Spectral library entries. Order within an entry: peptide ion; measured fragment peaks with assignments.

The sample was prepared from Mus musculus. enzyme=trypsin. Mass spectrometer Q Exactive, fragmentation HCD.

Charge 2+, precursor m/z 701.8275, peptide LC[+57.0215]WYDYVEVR
(130.065; 72)
(131.109; 52)
(131.118; 830)
(132.080; 61)
(133.043; 106) Imm-C(cam)
(136.075; 212) Imm-Y
(147.112; 67)
(157.134; 195)
(159.091; 510) Imm-W
(168.102; 40)
(170.060; 56)
(175.119; 314) y1
(199.180; 132)
(204.134; 37)
(227.175; 68)
(240.133; 37)
(246.127; 262) a2
(257.095; 218)
(257.161; 37) y2-NH3
(274.091; 37)
(274.121; 791) b2
(274.187; 371) y2
(279.097; 45) internal-YD
(319.122; 274) internal-C[+57.0215]W-CO
(322.156; 57)
(347.117; 126) internal-C[+57.0215]W
(356.146; 49)
(369.193; 103)
(378.165; 38) internal-DYV
(403.230; 115) y3
(460.199; 57) b3
(502.300; 97) y4
(507.216; 38)
(665.361; 437) y5
(780.388; 557) y6
(780.517; 42)
(943.452; 784) y7
(1129.279; 43)
(1129.530; 999) y8
(1289.568; 75) y9
Confidence: 99%